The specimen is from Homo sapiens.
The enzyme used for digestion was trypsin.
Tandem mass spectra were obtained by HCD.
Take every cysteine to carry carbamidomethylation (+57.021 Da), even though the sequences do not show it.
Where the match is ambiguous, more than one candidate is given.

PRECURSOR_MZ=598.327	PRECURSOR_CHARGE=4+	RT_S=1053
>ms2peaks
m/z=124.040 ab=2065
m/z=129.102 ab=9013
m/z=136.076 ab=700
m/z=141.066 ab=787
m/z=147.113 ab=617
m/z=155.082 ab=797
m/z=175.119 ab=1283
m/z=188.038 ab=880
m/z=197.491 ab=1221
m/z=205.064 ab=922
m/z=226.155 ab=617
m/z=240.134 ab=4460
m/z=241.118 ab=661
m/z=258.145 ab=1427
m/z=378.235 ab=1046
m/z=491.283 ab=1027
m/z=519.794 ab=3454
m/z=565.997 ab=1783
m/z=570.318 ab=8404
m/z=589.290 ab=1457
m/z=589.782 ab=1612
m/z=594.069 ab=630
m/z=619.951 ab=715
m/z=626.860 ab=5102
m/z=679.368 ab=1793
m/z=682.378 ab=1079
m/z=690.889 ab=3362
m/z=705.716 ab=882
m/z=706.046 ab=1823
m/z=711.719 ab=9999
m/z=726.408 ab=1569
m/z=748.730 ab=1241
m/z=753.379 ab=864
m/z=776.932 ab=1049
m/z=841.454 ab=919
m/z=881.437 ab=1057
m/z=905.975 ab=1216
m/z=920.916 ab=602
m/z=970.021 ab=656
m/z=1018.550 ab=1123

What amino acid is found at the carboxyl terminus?
The residue is arginine (R).

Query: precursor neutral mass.
2389.279 Da, where the mass equals 4 times (m/z − 1.00728).

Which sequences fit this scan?
KEPPKEETAQLTGPEAGRKPAR, secure

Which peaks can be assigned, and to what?
175.119 y1
378.235 y7 2+
491.283 y9 2+
519.794 y10 2+
570.318 y11 2+
626.860 y12 2+
690.889 y13 2+
726.408 y14 2+
776.932 y15 2+
841.454 y16 2+
905.975 y17 2+
970.021 y18 2+
1018.550 y19 2+
679.368 y19 3+
711.719 y20 3+
258.145 b2
682.378 y13-NH3 2+
240.134 b2-H2O
241.118 b2-NH3
594.069 p-NH3 4+
155.082 int. GP
226.155 int. PK

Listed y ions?
y1, y7, y9, y10, y11, y12, y13, y14, y15, y16, y17, y18, y19 and y20.

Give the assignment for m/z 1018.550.
The peak at m/z 1018.550 belongs to y19 2+, i.e. the last 19 residues (PKEETAQLTGPEAGRKPAR), charge 2+.

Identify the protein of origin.
Protein PRRC2A (PRRC2A, P48634), residues 883 to 904.